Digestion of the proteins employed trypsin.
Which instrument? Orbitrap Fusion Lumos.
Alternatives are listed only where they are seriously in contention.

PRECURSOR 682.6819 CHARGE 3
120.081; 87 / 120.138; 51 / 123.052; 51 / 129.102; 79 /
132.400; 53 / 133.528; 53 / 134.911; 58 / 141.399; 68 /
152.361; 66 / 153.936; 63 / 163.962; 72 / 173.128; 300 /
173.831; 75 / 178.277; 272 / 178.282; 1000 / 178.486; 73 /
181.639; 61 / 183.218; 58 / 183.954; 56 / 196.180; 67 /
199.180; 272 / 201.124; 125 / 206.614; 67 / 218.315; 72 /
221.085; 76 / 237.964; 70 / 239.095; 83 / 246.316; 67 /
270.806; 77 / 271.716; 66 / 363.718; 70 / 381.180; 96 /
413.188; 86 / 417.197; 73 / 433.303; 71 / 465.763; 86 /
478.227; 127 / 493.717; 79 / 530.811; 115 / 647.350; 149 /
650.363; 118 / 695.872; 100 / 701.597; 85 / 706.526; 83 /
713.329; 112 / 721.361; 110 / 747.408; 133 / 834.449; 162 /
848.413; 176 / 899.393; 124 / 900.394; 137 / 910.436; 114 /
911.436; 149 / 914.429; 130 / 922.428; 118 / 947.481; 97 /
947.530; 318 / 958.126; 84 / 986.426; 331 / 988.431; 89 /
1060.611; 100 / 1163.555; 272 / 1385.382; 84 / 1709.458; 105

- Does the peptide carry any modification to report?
  Yes, the peptide carries oxidation on M19.

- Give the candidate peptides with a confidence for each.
  LIGGTHAPSLISGEGFQSM[+15.9949]K
Assignment confidence: very high, 99%
Competing matches: n/a

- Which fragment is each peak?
  986.426 = y9 | 947.530 = b10 | 199.180 = a2 | 834.449 = b9 | 900.394 = y8+i | 747.408 = b8 | 899.393 = y8 | 922.428 = y9-CH4SO | 650.363 = b7 | 530.811 = b11²⁺ | 910.436 = y18²⁺ | 713.329 = y6 | 1060.611 = b11 | 695.872 = b15²⁺ | 381.180 = y3 | 120.081 = Imm-F | 493.717 = y9²⁺ | 129.102 = y1-H2O

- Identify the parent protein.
  Riboflavin biosynthesis protein RibD (ribD, P17618), residues 316 to 335.